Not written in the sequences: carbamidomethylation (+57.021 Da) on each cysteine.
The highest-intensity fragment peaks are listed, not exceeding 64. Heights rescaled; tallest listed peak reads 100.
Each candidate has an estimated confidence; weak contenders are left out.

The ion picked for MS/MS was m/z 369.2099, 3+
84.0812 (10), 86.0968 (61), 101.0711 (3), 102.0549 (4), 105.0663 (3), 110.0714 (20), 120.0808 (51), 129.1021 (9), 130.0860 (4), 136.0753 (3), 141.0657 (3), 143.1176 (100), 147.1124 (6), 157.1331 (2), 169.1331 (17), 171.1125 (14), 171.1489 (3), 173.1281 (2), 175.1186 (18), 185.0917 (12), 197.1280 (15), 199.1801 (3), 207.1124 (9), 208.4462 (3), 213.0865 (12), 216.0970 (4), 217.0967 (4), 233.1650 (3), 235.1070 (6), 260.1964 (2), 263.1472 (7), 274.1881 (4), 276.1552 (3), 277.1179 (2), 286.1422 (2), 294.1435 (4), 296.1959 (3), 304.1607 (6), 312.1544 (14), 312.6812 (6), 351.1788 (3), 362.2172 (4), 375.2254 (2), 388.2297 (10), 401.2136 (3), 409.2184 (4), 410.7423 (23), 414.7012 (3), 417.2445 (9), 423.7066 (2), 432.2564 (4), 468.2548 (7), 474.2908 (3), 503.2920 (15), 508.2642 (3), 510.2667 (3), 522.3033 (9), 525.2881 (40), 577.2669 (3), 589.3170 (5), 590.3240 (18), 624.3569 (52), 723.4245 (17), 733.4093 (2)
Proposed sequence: GIDPVVHNVR (confidence 99%)
Mods: none
Precursor error: +3.5 ppm
Bond coverage: 8 of 9
Protein's organism: Amycolatopsis mediterranei
Neutral mass: 1104.608 Da
Identified fragments:
86.0968,imm(L/I)
110.0714,imm(H)
143.1176,a2
169.1331,internal-PV-CO
171.1125,b2
175.1186,y1
185.0917,internal-DP-CO
197.1280,internal-PV
213.0865,internal-DP
263.1472,y4++
274.1881,y2
286.1422,b3
296.1959,internal-PVV
312.1544,internal-DPV
312.6812,y5++
351.1788,internal-VHN
362.2172,y6++
388.2297,y3
410.7423,y7++
468.2548,y8++
508.2642,y4-NH3
525.2881,y4
624.3569,y5
723.4245,y6

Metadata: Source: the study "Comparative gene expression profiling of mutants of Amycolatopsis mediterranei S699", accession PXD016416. The sample was taken from Amycolatopsis mediterranei S699. Recorded for this sample: material: cells. The proteins had been digested by trypsin. The mass spectrometer used for acquisition was Q Exactive.